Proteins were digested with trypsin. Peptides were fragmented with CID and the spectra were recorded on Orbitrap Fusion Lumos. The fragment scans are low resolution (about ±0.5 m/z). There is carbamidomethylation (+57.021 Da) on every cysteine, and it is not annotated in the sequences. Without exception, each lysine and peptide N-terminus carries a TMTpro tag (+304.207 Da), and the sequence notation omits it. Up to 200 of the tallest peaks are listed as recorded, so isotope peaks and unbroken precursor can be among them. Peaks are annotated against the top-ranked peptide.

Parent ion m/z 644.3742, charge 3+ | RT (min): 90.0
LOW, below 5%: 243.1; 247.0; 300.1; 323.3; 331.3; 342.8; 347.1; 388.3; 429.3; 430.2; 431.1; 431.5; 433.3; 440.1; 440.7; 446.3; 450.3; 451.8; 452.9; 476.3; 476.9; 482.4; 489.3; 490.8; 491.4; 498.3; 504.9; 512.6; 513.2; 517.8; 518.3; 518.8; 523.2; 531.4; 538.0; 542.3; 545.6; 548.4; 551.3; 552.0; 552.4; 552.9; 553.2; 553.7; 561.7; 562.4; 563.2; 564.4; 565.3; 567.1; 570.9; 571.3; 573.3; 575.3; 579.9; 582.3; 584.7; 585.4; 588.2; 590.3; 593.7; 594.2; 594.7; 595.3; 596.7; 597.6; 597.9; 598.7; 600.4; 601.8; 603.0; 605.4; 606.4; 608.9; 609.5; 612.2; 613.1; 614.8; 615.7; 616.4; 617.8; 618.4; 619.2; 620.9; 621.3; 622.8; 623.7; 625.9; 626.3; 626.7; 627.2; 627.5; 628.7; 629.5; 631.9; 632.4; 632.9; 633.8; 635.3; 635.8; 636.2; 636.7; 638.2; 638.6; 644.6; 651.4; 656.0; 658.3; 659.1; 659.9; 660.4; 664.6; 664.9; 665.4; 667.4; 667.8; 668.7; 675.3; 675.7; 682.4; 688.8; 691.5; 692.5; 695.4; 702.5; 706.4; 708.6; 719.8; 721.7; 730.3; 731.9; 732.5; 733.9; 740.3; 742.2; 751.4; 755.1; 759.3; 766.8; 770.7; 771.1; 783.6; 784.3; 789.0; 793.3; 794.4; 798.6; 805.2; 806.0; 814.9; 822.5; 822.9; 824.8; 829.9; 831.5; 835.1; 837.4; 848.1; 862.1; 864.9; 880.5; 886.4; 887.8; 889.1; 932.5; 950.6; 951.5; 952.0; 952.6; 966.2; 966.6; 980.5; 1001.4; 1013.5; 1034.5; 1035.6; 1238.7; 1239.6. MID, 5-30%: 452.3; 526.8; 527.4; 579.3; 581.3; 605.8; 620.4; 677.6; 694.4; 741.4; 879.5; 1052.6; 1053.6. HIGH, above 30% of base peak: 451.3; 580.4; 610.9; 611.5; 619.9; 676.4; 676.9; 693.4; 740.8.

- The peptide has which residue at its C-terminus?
  Lysine, written K.

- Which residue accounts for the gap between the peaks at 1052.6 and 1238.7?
  Between the peaks lies a gap of 186.1, matching tryptophan (W), for which the residue mass is 186.1.

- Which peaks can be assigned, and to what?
  y1 +K 451.3 | y2 +E 580.4 | y3 +L 693.4 | y4 +W 879.5 | y5++ +T 490.8 | b4 822.5 | b5 +E 951.5 | b5++ 476.3 | b6 +T 1052.6 | b6++ 526.8 | b7 +W 1238.7 | b9++ +LE 740.8 | y2-H2O 562.4 | b6-H2O++ 517.8 | y4 isotope 880.5 | b6 isotope 1053.6 | b7 isotope 1239.6

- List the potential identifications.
  YLLQETWLEK, 0.99

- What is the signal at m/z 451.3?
  The peak at m/z 451.3 is the ion y1, which here means the last residue (K), charge 1+.

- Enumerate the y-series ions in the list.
  y1, y2, y3, y4 and y5.